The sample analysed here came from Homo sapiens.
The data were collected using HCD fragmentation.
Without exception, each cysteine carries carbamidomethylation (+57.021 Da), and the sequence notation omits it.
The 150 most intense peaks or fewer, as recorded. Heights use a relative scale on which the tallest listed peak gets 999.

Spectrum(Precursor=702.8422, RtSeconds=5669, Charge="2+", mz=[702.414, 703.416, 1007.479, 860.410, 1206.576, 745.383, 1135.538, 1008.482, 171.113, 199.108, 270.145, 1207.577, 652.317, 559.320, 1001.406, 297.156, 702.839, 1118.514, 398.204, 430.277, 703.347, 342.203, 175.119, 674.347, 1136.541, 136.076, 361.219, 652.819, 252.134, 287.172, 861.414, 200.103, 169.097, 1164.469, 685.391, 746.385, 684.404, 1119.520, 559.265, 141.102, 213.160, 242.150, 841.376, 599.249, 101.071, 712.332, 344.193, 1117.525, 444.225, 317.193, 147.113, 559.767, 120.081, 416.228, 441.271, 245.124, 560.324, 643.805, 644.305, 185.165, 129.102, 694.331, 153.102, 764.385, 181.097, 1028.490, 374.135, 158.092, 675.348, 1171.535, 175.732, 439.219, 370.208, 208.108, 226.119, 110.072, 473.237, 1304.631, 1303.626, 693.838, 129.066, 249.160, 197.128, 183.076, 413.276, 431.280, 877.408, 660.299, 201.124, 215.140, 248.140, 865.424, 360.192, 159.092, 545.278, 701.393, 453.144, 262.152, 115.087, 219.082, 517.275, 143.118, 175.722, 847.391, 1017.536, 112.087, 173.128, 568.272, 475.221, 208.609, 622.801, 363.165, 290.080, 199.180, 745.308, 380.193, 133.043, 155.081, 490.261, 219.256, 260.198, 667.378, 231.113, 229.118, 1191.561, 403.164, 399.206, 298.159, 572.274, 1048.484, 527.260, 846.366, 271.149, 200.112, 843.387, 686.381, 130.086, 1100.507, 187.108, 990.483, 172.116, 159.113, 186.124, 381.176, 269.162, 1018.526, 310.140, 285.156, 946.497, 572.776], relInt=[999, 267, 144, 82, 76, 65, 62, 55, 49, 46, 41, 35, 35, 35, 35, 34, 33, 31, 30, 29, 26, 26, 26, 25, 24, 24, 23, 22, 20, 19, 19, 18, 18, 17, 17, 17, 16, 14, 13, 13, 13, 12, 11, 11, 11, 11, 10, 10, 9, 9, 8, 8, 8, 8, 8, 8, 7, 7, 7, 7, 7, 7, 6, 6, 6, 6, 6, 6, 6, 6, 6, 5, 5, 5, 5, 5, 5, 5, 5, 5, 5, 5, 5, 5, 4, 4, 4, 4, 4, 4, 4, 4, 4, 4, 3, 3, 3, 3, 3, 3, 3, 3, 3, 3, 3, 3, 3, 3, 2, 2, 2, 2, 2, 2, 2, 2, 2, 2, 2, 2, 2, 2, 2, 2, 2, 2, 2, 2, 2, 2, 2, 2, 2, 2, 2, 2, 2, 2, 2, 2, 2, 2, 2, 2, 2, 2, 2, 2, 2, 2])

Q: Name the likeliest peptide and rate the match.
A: TPAQFDADELRAA
Est. probability: 99%

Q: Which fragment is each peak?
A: 101.071 -> imm Q | 112.087 -> imm R-NH3 | 120.081 -> imm F | 141.102 -> internal-PA-CO | 169.097 -> internal-PA | 171.113 -> a2 | 172.116 -> a2 isotope | 181.097 -> b2-H2O | 199.108 -> b2 | 200.103 -> internal-AQ | 200.112 -> b2 isotope | 242.150 -> a3 | 252.134 -> b3-H2O | 270.145 -> b3 | 271.149 -> b3 isotope | 297.156 -> internal-PAQ | 298.159 -> internal-PAQ isotope | 317.193 -> y3 | 370.208 -> a4 | 380.193 -> b4-H2O | 381.176 -> b4-NH3 | 398.204 -> b4 | 399.206 -> b4 isotope | 430.277 -> y4 | 431.280 -> y4 isotope | 444.225 -> internal-PAQF | 517.275 -> a5 | 527.260 -> b5-H2O | 545.278 -> b5 | 559.265 -> y10-H2O++ | 559.320 -> y5 | 559.767 -> y10-H2O++ isotope | 560.324 -> y5 isotope | 568.272 -> y10++ | 622.801 -> b11++ | 643.805 -> y12-NH3++ | 644.305 -> y12-NH3++ isotope | 652.317 -> y12++ | 652.819 -> y12++ isotope | 660.299 -> b6 | 674.347 -> y6 | 675.348 -> y6 isotope | 693.838 -> parent-H2O++ | 694.331 -> parent-NH3++ | 702.839 -> parent++ | 703.347 -> parent++ isotope | 745.383 -> y7 | 746.385 -> y7 isotope | 843.387 -> y8-NH3 | 846.366 -> b8 | 860.410 -> y8 | 861.414 -> y8 isotope | 1007.479 -> y9 | 1008.482 -> y9 isotope | 1117.525 -> y10-H2O | 1118.514 -> y10-NH3 | 1119.520 -> y10-NH3 isotope | 1135.538 -> y10 | 1136.541 -> y10 isotope | 1206.576 -> y11 | 1207.577 -> y11 isotope | 1303.626 -> y12 | 1304.631 -> y12 isotope

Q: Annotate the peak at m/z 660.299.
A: m/z 660.299 corresponds to b6, i.e. the first 6 residues (TPAQFD), charge 1+.